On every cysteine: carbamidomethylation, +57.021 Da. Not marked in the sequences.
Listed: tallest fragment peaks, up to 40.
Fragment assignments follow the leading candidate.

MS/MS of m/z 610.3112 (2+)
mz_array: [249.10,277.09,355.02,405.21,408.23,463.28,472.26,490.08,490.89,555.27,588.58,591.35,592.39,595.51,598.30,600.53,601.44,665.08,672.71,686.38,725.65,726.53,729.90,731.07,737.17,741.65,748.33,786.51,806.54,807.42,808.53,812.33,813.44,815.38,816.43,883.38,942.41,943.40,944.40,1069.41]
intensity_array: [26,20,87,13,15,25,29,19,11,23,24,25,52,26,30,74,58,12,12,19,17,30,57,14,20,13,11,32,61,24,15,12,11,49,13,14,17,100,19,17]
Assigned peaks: y3 (408.23) | y4 (555.27) | y5 (686.38) | y6 (815.38) | y7 (943.40) | y7(2+) (472.26) | b2 (277.09) | b3 (405.21) | b6 (812.33) | b7 (883.38) | b8 (1069.41) | a2 (249.10) | y6 M+1 (816.43) | y7 M+1 (944.40)
Plausible peptides:
* LYQEMFAWK(+4): almost certain
Mods: a SILAC label on K9
Formula: C59H78[2H]4N12O14S
Calculated monoisotopic mass: 1218.6045 Da
Precursor mass error: +2.7 ppm
Matched intensity: 32%
Cleavages seen: 7 of 8
Source protein: Cytoplasmic dynein 1 heavy chain 1 (DYNC1H1, Q14204)
Observed mass: 1218.608 Da
Order not shown by the fragments: L1-Y2

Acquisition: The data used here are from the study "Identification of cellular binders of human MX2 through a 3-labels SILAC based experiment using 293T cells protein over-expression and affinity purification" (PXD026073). The sample originates from Homo sapiens. Proteolysis: trypsin. MS/MS acquired on LTQ Orbitrap Velos. Expect fragment mass errors of up to 0.5 m/z.